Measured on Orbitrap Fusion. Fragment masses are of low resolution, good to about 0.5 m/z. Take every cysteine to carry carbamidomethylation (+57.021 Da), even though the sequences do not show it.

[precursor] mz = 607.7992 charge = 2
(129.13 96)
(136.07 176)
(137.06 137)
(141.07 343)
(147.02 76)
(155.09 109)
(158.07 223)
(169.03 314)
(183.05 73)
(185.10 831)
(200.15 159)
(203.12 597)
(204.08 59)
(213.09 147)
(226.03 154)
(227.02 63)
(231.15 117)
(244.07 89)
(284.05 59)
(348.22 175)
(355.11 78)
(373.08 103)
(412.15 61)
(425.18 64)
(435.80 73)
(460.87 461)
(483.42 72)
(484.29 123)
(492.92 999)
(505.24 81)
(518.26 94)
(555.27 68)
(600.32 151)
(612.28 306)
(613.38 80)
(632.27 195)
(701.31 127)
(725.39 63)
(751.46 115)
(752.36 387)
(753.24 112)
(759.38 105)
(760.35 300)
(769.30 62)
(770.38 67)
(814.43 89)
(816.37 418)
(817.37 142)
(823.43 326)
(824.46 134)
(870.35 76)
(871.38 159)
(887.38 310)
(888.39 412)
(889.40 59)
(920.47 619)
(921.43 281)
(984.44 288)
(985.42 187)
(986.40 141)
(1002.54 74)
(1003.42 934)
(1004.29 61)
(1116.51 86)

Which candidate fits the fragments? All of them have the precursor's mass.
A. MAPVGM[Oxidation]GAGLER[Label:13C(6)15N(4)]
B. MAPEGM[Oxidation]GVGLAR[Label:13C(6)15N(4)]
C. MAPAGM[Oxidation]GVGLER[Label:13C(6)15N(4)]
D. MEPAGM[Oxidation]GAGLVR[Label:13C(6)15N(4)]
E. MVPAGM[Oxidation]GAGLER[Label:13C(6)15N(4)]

(E)

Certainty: 0.99
Peaks accounted for: 185.10 is y1 | 203.12 is a2 | 213.09 is b2-H2O | 231.15 is b2 | 484.29 is y4 | 492.92 is y10^2 | 555.27 is y5 | 612.28 is y6 | 613.38 is y6 13C | 632.27 is a7 | 759.38 is y7 | 770.38 is b9-H2O | 816.37 is y8 | 817.37 is y8 13C | 870.35 is y9-NH3 | 887.38 is y9 | 984.44 is y10 | 985.42 is y10 13C